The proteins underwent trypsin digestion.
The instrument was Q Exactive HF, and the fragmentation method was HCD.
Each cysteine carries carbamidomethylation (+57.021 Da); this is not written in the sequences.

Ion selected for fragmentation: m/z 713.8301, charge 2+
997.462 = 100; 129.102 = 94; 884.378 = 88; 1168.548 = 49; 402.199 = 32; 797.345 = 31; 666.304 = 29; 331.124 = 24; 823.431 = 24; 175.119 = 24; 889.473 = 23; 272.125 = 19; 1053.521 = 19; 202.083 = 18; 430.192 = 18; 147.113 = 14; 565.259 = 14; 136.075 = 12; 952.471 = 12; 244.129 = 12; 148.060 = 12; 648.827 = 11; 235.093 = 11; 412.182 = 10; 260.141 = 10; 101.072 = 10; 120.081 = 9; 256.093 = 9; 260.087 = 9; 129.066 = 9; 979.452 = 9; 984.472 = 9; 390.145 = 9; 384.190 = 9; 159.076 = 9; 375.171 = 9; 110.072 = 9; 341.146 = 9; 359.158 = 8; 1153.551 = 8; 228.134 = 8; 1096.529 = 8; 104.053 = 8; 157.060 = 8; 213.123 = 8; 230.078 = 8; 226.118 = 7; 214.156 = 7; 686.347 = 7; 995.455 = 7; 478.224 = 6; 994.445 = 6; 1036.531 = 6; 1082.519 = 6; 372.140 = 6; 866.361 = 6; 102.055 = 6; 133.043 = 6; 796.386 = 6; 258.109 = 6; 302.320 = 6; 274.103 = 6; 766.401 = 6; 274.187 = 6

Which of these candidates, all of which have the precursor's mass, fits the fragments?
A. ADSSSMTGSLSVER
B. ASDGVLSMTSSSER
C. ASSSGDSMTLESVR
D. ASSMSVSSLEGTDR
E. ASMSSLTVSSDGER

B.

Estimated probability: 0.99
Ion assignments: 102.055 is immonium E; 104.053 is immonium M; 159.076 is b2; 175.119 is y1; 256.093 is b3-H2O; 260.087 is int. SDG; 272.125 is int. DGV; 274.103 is b3; 331.124 is b4; 359.158 is int. SDGV; 402.199 is a5; 412.182 is b5-H2O; 430.192 is b5; 478.224 is y4; 565.259 is y5; 666.304 is y6; 797.345 is y7; 866.361 is y8-H2O; 884.378 is y8; 979.452 is y9-H2O; 997.462 is y9; 1096.529 is y10; 1153.551 is y11
Further peaks fit a co-eluting peptide: MKDTEGTEFLTR [z=2] - 260.141 is b2; 375.171 is b3; 823.431 is y7; 952.471 is y8; 1053.521 is y9; 1168.548 is y10